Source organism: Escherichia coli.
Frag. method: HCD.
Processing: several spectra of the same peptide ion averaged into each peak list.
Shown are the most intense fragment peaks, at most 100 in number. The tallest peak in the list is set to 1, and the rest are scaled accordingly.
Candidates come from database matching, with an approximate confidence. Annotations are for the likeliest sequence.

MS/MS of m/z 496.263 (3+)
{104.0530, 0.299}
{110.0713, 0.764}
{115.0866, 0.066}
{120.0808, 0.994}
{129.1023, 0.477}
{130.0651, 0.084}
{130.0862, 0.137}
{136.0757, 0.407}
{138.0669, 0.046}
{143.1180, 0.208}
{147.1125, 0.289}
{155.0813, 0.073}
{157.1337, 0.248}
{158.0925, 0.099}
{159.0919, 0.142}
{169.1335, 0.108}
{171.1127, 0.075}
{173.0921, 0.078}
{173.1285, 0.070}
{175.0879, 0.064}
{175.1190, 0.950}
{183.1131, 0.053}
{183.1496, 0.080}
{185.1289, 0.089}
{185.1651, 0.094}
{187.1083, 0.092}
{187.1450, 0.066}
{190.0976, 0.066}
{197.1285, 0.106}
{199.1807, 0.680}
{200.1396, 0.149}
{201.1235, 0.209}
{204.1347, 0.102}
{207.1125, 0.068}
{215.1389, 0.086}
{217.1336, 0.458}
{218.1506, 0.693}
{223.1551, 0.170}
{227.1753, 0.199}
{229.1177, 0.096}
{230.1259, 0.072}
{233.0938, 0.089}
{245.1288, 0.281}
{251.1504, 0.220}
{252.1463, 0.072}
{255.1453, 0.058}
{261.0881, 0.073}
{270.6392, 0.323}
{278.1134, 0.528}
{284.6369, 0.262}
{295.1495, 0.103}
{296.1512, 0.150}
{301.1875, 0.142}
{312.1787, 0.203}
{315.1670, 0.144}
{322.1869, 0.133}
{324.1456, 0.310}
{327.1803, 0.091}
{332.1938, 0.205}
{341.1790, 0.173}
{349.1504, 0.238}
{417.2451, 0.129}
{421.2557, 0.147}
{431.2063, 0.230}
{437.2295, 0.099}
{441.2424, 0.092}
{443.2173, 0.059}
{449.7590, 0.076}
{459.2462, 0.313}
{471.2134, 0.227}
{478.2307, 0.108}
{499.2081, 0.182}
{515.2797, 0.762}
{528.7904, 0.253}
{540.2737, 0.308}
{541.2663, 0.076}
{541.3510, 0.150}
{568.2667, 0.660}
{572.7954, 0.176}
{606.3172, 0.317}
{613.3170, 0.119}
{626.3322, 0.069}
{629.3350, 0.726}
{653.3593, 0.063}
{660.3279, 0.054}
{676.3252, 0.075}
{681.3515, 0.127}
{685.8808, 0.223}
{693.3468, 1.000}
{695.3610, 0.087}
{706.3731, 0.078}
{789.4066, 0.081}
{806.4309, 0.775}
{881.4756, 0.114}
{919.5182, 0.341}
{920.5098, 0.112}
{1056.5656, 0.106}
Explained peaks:
Imm-H: 110.0713
Imm-F: 120.0808
y1-NH3+: 158.0925
Imm-W: 159.0919
internal-LS-CO: 173.1285
y1+: 175.1190
internal-LS-H2O: 183.1131
internal-IL-CO: 199.1807
internal-LS: 201.1235
a2+: 217.1336
internal-HI-CO: 223.1551
internal-IL: 227.1753
y3++: 230.1259
b2+: 245.1288
internal-HI: 251.1504
b4++: 284.6369
y2-NH3+: 295.1495
internal-WH-CO: 296.1512
y2+: 312.1787
internal-WH: 324.1456
b5++: 341.1790
b3+: 431.2063
internal-WHI: 437.2295
y3-H2O+: 441.2424
y3+: 459.2462
internal-FWH: 471.2134
y8++: 528.7904
a4+: 540.2737
b4+: 568.2667
y4+: 606.3172
y9-NH3++: 613.3170
a5+: 653.3593
y5-NH3+: 676.3252
b5+: 681.3515
y5+: 693.3468
y10++: 695.3610
y6-NH3+: 789.4066
y6+: 806.4309
y7+: 919.5182
y7+ 13C: 920.5098
y8+: 1056.5656
ID: PFWHILSFFHR
Conf.: 0.99
Modifications: none | Chemical formula: C76H99N19O13 | Share of listed intensity explained: 55% | Protein match: Beta-1,6-galactofuranosyltransferase WbbI (wbbI, P37749) | Residues: 75-85